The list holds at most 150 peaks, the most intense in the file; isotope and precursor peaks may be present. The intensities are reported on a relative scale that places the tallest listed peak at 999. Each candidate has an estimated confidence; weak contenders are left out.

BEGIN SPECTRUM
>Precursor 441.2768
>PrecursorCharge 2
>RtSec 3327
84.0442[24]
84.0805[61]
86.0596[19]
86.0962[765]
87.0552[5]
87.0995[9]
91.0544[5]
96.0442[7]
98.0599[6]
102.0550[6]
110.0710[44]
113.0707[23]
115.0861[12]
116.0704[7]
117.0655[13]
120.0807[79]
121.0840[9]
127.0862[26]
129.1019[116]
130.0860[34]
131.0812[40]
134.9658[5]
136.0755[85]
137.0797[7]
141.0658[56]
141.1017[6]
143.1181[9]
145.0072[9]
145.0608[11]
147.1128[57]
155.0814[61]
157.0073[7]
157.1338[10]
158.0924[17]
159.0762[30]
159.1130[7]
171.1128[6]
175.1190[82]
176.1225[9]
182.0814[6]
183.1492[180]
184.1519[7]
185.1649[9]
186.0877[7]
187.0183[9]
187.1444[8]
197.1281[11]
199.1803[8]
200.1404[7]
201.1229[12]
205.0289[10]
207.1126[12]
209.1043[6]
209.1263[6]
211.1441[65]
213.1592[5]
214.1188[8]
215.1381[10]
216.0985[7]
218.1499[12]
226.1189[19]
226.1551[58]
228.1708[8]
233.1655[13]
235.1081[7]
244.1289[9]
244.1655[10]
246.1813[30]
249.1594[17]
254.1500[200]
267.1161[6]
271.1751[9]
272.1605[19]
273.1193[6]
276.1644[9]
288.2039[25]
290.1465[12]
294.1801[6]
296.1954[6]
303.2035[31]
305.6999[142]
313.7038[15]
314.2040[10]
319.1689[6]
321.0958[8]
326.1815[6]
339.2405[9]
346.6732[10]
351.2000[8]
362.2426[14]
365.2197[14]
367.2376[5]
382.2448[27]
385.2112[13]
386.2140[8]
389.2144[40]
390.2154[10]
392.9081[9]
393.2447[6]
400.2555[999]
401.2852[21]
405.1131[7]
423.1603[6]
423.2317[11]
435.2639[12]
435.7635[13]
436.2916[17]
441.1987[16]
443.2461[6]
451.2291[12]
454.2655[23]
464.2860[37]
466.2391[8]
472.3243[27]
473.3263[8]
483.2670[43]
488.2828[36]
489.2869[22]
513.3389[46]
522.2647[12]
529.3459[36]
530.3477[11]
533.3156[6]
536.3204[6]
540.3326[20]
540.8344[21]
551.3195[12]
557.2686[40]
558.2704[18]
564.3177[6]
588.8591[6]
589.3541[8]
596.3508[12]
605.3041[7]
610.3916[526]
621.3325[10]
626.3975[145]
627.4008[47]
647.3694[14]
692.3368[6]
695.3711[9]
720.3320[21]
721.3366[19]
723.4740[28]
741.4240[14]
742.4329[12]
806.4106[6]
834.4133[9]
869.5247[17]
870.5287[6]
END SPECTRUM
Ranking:
1. GTIPIPGVK	very strong, 99%
PTMs: none | Formula: C41H72N10O11 | Calculated mass: 880.5382 Da | Matched intensity: 66% | Bond coverage: 7 of 8 | Source protein: Pyridoxine 4-dehydrogenase (KIW84_052299, A0A9D4WPL1) | Position in protein: 309-317 | Taxon: Pisum sativum
Identified fragments: Imm-K-NH3 84.0805; Imm-L/I 86.0962; Imm-L/I isotope 87.0995; int. PG-CO 127.0862; y1-H2O 129.1019; y1-NH3 130.0860; a2 131.0812; b2-H2O 141.0658; y1 147.1128; int. PG 155.0814; b2 159.0762; int. IP-CO 183.1492; int. IP-CO isotope 184.1519; int. TI-CO 187.1444; int. TI-H2O 197.1281; int. IP 211.1441; int. TI 215.1381; y2-H2O 228.1708; a3 244.1655; y2 246.1813; b3-H2O 254.1500; b3 272.1605; y3 303.2035; y6++ 305.6999; b4-H2O 351.2000; y7++ 362.2426; int. PIPG 365.2197; y4-H2O 382.2448; y4 400.2555; b5-H2O 464.2860; y5 513.3389; y6 610.3916; y7 723.4740
Another precursor seems to contribute: DIRGDYLVVDR, charge 3, m/z 440.90; its peaks: y1 175.1190; y2 290.1465; y3 389.2144; y4 488.2828; b5 557.2686; b6 720.3320

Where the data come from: The sample originates from Lathyrus oleraceus. The digestion used trypsin. These spectra were measured on Orbitrap Eclipse.